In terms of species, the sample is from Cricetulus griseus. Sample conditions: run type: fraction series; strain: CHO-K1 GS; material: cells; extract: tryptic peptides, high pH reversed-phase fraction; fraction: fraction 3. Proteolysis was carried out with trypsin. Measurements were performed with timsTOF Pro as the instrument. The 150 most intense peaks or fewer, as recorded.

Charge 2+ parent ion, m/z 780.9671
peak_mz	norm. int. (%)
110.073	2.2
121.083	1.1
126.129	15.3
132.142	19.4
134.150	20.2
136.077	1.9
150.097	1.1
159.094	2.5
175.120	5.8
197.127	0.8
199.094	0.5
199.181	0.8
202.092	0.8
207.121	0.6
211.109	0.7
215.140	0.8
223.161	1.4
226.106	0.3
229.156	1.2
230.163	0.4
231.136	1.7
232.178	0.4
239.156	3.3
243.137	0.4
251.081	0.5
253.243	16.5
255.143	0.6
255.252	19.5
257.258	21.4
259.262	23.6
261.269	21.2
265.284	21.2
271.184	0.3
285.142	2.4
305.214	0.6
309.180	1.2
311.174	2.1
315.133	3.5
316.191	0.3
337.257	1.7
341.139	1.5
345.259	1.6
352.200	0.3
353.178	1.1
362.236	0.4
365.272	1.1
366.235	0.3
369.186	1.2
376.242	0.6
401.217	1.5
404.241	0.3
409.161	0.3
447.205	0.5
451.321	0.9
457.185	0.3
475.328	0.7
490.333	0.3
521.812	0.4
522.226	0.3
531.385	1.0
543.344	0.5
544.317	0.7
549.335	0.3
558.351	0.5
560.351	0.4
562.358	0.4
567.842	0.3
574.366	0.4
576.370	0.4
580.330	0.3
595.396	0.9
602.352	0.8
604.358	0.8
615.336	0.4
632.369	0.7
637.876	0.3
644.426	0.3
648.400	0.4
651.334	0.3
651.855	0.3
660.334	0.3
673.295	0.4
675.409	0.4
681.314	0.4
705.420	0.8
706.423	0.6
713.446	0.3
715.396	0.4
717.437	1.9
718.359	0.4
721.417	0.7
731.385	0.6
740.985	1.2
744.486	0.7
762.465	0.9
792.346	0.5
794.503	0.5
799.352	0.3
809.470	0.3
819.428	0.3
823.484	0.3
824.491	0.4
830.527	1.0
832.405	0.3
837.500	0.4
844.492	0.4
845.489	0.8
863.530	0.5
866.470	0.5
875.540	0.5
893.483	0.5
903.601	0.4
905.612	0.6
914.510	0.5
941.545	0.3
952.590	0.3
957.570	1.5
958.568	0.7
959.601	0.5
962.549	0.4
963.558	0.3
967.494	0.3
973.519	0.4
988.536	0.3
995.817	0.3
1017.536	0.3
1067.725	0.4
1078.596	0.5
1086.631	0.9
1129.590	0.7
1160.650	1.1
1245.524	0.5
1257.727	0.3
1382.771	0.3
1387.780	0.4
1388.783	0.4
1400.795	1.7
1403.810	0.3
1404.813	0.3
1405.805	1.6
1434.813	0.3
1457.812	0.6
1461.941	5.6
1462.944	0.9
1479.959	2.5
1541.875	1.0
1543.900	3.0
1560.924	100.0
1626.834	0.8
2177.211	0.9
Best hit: (+304.21)-GLELLENSLLR [very likely]
Modifications: a TMTpro tag on the N-terminus
Calculated mass: 1559.9207 Da
Bonds covered: 8 of 10
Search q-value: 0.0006
Observed mass: 1559.920 Da
Residues whose order the peaks leave open: N7-S8
Ions assigned:
reporter	126.129
reporter	132.142
reporter	134.150
y1	175.120
intact tag	305.214
b1	362.236
b2	475.328
a3	576.370
y5	602.352
b3	604.358
b4	717.437
b5	830.527
y7	844.492
b6-H2O	941.545
y8	957.570
y8 isotope	958.568
y9	1086.631
b8	1160.650
prec	1560.924